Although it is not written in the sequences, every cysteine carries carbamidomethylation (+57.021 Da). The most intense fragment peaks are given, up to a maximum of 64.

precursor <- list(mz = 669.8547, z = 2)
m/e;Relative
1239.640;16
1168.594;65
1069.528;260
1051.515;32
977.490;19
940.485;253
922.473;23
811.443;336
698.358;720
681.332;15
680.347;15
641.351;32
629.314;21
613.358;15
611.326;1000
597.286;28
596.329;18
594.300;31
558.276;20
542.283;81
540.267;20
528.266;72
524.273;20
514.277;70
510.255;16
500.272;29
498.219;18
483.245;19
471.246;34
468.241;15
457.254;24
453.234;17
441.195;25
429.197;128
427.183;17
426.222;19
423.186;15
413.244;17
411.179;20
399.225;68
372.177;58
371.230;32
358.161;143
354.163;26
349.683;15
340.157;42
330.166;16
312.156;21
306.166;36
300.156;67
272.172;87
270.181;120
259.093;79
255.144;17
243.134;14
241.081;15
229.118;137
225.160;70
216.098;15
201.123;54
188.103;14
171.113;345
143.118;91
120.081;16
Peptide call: VAVEELSPGGQPR - very high, 99%
Formula: C57H95N17O20 | Theoretical neutral mass: 1337.6939 Da | Precursor error: +0.7 ppm | Matched intensity: 89% | Bond coverage: 10 of 12 | Order taken from the database: G10-Q11, P12-R13
Annotation: y6 611.326, y7 698.358, b2 171.113, y8 811.443, y10 1069.528, y9 940.485, internal VEE 358.161, internal VE 229.118, internal AVEE 429.197, b3 270.181, a2 143.118, y2 272.172, internal EE 259.093, b5 528.266, y5 514.277, b4 399.225, internal AVE 300.156, y11 1168.594, internal EEL 372.177, internal LS 201.123, y6++ 306.166, internal VEEL 471.246, y10-H2O 1051.515, a4 371.230, b6 641.351, y6-NH3 594.300, a5 500.272, y4 457.254, y9-H2O 922.473, internal ELS-H2O 312.156, y2-NH3 255.144, y12 1239.640, b5-H2O 510.255, internal ELS 330.166, internal EE-H2O 241.081, y7-H2O 680.347, y7-NH3 681.332, a6 613.358, y7++ 349.683, internal EL 243.134

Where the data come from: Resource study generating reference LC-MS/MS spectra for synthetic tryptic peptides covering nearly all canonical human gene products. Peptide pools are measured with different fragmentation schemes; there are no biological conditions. Conditions of this sample: run type: standard. Acquired with HCD fragmentation. Source: synthetic peptides.